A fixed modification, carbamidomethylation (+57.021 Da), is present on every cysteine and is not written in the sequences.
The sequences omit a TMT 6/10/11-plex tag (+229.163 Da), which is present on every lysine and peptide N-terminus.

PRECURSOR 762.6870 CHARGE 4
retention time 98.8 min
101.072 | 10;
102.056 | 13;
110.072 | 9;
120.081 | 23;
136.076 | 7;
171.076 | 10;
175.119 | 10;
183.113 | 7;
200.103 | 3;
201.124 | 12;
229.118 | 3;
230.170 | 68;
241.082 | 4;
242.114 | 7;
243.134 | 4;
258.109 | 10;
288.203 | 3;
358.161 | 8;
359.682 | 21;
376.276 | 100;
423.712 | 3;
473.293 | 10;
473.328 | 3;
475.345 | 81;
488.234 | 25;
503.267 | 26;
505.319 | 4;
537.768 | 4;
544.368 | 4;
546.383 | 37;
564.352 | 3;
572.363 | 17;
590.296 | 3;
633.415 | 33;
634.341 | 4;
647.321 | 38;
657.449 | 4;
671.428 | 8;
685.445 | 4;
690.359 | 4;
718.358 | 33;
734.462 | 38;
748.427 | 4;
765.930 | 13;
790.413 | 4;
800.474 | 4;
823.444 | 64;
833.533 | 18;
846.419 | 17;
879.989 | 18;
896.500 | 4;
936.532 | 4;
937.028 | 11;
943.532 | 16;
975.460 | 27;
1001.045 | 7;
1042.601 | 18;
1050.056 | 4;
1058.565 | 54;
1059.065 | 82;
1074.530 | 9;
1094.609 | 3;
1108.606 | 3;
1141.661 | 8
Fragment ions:
376.276 → y1
1059.065 → b16^2 iso1
475.345 → y2
230.170 → intact tag
823.444 → b12^2
1058.565 → b16^2
647.321 → b5
734.462 → y5
546.383 → y3
718.358 → b6
633.415 → y4
975.460 → b8
503.267 → b3
879.989 → b13^2
833.533 → y6
572.363 → internal-VKD
846.419 → b7
765.930 → b11^2
102.056 → imm(E)
201.124 → internal-VT
101.072 → imm(Q)
258.109 → internal-QE
473.293 → internal-KD
1074.530 → b9
358.161 → internal-LED
671.428 → internal-VVKD
1001.045 → b15^2
183.113 → internal-VT-H2O
936.532 → b14^2
685.445 → internal-EVVK
690.359 → a6
1050.056 → b16-NH3^2
243.134 → internal-LE
590.296 → b4
200.103 → internal-AQ
229.118 → internal-EV
Peptide: GTDSGAQEVVKDILEDVVTSAVK
Posterior probability: 99%
Molecular formula: C124[13C]12H230N29[15N]3O45; Matched intensity: 80%; Bond coverage: 19 of 22; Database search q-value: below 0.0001; Organism: Mus musculus; Stretches of unproven order: G1-D3, V10-K11

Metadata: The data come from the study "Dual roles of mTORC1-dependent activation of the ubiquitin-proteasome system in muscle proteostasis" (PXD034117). Organism of origin: Mus musculus. Recorded for this sample: material: skeletal muscle. Enzyme used for proteolysis: trypsin. The peptides were measured on Q Exactive HF.